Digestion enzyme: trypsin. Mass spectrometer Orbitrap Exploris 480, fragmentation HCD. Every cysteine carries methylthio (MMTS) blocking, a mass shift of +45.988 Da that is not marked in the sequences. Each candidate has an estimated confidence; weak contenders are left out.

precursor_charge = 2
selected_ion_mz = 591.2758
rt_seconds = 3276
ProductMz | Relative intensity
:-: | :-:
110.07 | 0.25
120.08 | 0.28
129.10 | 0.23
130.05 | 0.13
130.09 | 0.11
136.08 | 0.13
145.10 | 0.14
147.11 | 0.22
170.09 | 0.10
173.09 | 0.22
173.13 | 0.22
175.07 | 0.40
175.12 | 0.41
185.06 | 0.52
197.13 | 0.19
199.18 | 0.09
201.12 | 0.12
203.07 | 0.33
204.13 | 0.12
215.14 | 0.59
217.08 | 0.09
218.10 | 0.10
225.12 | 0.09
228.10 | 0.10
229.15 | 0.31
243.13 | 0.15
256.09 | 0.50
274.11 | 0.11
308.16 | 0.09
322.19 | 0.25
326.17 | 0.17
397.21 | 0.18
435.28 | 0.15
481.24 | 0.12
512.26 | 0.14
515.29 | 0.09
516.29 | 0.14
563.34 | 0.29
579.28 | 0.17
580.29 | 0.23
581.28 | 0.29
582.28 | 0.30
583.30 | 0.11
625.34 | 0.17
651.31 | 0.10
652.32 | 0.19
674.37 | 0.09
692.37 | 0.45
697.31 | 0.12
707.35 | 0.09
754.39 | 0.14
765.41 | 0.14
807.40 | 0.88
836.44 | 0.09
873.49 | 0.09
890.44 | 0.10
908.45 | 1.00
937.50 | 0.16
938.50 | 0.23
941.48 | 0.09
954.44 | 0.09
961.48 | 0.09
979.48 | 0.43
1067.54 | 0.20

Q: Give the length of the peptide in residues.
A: The peptide is 10 residues long.

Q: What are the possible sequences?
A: DSATDEQLFR
Match probability: 0.99

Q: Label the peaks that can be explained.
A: y1 175.12; y2 322.19; y5 692.37; y6 807.40; y7 908.45; y8 979.48; b2 203.07; b3 274.11; y5-H2O 674.37; y7-H2O 890.44; y8-H2O 961.48; y8-H2O^2 481.24; b2-H2O 185.06; b3-H2O 256.09; a2 175.07; AT-CO internal 145.10; AT internal 173.09; TD internal 217.08; Imm-F 120.08